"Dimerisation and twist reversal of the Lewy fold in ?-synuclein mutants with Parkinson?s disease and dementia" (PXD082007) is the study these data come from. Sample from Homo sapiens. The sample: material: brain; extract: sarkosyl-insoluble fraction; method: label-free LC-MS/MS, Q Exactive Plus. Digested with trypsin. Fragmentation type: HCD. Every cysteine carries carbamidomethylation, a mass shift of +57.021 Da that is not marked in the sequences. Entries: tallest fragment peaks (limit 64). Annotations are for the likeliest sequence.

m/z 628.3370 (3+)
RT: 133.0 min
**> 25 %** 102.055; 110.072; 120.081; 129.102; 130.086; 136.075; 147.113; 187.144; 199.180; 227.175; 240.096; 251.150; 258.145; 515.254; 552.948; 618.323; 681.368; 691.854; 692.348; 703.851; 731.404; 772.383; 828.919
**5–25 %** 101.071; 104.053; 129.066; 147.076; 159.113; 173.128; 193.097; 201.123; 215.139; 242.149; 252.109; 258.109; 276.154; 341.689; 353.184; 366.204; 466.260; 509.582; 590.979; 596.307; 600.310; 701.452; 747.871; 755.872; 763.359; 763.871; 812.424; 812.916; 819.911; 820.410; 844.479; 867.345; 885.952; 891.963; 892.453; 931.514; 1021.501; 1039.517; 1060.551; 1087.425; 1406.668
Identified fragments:
199.18 a2
828.92 y14 2+
772.38 y13 2+
129.10 y1-H2O
147.11 y1
227.18 b2
731.40 y6
110.07 imm. H
703.85 y12 2+
251.15 LH internal
130.09 y1-NH3
515.25 y13 3+
552.95 y14 3+
102.06 imm. E
618.32 y5
258.15 y2-H2O
931.51 y8
1060.55 y9
276.15 y2
820.41 y14-NH3 2+
201.12 SL internal
252.11 HN internal
1021.50 b9-H2O
104.05 imm. M
763.87 y13-NH3 2+
173.13 SL-CO internal
844.48 y7
1039.52 b9
1406.67 y12
819.91 y14-H2O 2+
466.26 y8 2+
366.20 y6 2+
600.31 y5-H2O
596.31 y10 2+
First choice: IILHNTMESLLERGEK
Reliability: 99%
Mods: none
Precursor error: -4.8 ppm
Share of listed intensity explained: 64%
Backbone bonds with an ion: 11 of 15
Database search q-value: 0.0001
Protein match: Synaptobrevin homolog YKT6 (YKT6, O15498)
Location: 151-166
Observed mass: 1881.989 Da
Order not shown by the fragments: N5-T6, E12-G14